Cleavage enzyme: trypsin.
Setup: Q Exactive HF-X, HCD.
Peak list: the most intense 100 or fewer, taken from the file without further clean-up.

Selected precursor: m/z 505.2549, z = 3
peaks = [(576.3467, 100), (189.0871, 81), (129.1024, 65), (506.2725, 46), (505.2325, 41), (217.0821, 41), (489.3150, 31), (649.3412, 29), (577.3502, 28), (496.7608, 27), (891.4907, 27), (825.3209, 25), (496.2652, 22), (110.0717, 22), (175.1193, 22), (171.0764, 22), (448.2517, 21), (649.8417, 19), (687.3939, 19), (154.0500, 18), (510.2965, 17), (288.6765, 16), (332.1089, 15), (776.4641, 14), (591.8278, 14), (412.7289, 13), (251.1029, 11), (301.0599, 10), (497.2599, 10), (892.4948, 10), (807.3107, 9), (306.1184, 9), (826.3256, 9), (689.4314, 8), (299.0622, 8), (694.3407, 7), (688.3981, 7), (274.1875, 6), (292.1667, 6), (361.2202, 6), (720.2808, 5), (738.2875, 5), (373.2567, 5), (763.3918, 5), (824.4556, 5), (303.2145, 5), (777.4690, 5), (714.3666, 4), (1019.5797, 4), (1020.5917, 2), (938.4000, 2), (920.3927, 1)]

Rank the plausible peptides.
SEDYKDSISSVRK
Posterior probability: 99%
Runners-up: none

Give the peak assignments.
129.1024  y1-H2O
189.0871  a2
217.0821  b2
288.6765  y5^2
292.1667  int YK
303.2145  y2
332.1089  b3
489.3150  y4
510.2965  y9^2
576.3467  y5
577.3502  y5+i
591.8278  y10^2
649.3412  y11^2
649.8417  y11^2+i
689.4314  y6
720.2808  b6-H2O
738.2875  b6
776.4641  y7
777.4690  y7+i
807.3107  b7-H2O
825.3209  b7
826.3256  b7+i
891.4907  y8
892.4948  y8+i
920.3927  b8-H2O
1019.5797  y9
1020.5917  y9+i

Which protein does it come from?
Ankyrin repeat domain-containing protein 11 (Ankrd11, E9Q4F7), residues 1373 to 1385.